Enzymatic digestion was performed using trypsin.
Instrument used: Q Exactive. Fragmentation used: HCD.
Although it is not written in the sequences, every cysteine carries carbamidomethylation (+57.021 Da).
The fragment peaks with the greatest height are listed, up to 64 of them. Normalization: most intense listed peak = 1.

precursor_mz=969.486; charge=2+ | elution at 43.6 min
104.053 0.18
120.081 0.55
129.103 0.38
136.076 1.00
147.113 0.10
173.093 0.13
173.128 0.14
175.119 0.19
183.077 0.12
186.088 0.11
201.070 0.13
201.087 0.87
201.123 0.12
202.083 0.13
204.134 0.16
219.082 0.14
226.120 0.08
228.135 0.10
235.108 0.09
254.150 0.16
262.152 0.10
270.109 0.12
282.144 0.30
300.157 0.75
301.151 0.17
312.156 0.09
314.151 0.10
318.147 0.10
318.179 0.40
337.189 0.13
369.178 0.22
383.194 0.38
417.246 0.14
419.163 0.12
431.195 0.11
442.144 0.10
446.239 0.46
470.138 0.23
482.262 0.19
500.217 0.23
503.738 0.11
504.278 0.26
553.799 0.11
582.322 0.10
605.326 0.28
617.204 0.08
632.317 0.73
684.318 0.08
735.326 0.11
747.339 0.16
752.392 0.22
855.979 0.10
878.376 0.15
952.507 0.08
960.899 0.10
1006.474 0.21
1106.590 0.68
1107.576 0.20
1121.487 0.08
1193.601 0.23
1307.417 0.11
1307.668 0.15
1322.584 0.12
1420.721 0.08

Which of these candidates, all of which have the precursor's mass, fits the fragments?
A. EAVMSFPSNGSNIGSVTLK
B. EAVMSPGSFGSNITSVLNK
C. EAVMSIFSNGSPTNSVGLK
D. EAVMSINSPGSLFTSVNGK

Pick D, EAVMSINSPGSLFTSVNGK.

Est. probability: 0.99
Explained peaks: immonium M at 104.053; immonium F at 120.081; y1-H2O at 129.103; y1 at 147.113; a2 at 173.093; int(SI-CO) at 173.128; b2-H2O at 183.077; int(MS-H2O) at 201.070; b2 at 201.087; int(SI) at 201.123; int(NS) at 202.083; y2 at 204.134; int(MS) at 219.082; int(IN) at 228.135; b3-H2O at 282.144; b3 at 300.157; y3-NH3 at 301.151; int(VMS) at 318.147; y3 at 318.179; y4 at 417.246; b4 at 431.195; b5-H2O at 500.217; y5 at 504.278; y11++ at 553.799; y6 at 605.326; y7 at 752.392; y9 at 952.507; y11 at 1106.590; y12 at 1193.601; y13 at 1307.668; y14 at 1420.721